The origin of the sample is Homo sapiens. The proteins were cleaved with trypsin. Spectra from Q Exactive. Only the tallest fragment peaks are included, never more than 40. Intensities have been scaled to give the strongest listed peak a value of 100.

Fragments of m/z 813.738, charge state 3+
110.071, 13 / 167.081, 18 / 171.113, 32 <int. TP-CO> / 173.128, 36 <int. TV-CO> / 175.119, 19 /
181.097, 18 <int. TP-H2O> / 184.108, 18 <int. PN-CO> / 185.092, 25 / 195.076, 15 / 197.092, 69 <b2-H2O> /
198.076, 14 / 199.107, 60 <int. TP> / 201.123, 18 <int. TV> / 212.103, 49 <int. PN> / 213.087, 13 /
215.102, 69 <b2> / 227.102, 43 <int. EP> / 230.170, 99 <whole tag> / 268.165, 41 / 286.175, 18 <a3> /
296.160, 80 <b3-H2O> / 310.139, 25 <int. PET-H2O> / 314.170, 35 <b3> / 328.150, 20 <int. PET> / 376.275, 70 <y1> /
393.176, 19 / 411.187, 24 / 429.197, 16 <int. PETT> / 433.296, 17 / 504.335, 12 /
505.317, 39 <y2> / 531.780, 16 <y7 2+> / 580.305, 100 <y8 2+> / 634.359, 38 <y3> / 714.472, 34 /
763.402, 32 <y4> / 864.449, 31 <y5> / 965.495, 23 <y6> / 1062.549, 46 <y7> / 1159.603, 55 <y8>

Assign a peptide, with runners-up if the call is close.
#1 [+42.0106]-ATVEPETTPTPNPPTTEEEK[+229.1629]	firm

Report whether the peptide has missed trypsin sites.
Zero.

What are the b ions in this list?
b2 and b3.